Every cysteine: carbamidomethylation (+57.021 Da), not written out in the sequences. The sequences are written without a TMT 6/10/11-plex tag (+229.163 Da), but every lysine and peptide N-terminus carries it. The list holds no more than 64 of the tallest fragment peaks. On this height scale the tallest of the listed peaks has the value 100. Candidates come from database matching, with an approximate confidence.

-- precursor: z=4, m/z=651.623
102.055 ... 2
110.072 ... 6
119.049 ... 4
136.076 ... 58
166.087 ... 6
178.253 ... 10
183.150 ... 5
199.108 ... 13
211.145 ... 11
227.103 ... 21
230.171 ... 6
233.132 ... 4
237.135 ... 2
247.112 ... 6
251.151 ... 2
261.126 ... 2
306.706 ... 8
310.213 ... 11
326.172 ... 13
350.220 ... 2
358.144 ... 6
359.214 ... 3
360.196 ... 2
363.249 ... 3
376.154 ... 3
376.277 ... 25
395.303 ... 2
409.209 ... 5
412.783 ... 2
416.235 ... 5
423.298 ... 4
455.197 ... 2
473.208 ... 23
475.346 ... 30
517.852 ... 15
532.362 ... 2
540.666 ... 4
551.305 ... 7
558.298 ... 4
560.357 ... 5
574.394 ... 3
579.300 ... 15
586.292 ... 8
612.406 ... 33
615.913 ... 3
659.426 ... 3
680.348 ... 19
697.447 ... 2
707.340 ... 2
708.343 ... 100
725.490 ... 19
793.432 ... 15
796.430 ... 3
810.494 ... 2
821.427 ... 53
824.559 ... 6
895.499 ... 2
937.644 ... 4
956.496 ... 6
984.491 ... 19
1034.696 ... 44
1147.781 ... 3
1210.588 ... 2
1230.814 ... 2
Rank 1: EGYEIYPEVM[Oxidation]IPLVIHVK
Conf.: confident, 99%
Other possibilities: n/a
Mods: oxidation on M10
Elemental formula: C117[13C]8H197N23[15N]2O32S
Share of listed intensity explained: 93%
Cleavages seen: 15 of 17
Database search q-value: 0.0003
Species: Desulfitobacterium hafniense
Neutral mass: 2602.463 Da
Order not fixed by the main ion series: P7-E8, V9-M10
Peak identities: 376.277 y1, 475.346 y2, 612.406 y3, 306.706 y3^2, 725.490 y4, 363.249 y4^2, 824.559 y5, 412.783 y5^2, 937.644 y6, 1034.696 y7, 517.852 y7^2, 1147.781 y8, 574.394 y8^2, 697.447 y10^2, 810.494 y12^2, 540.666 y12^3, 359.214 b1, 416.235 b2, 579.300 b3, 708.343 b4, 821.427 b5, 984.491 b6, 1210.588 b8, 1230.814 y9-64, 551.305 a3, 680.348 a4, 793.432 a5, 956.496 a6, 183.150 int(IP-28), 199.108 int(PE-28), 211.145 int(IP), 227.103 int(PE), 237.135 int(HV), 247.112 int(VM[Oxidation]), 251.151 int(IH), 261.126 int(YP), 310.213 int(PLV), 326.172 int(PEV), 350.220 int(VIH), 358.144 int(EVM[Oxidation]-18), 360.196 int(VM[Oxidation]I), 376.154 int(EVM[Oxidation]), 423.298 int(IPLV), 473.208 int(PEVM[Oxidation]), 560.357 int(PLVIH), 586.292 int(PEVM[Oxidation]I), 659.426 int(PLVIHV), 102.055 imm(E), 110.072 imm(H), 136.076 imm(Y), 230.171 whole tag

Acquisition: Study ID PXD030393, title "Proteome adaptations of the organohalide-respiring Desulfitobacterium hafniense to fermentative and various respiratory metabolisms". Sample: Desulfitobacterium hafniense DCB-2. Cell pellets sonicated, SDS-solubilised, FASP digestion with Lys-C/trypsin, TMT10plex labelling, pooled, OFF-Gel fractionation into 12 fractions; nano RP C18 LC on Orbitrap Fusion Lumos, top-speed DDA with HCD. The sample: strain: DCB-2; material: cells; extract: OFF-Gel peptide fraction; fraction: 03. For digestion, trypsin was used. Spectra were acquired by HCD fragmentation; the instrument was Orbitrap Fusion Lumos.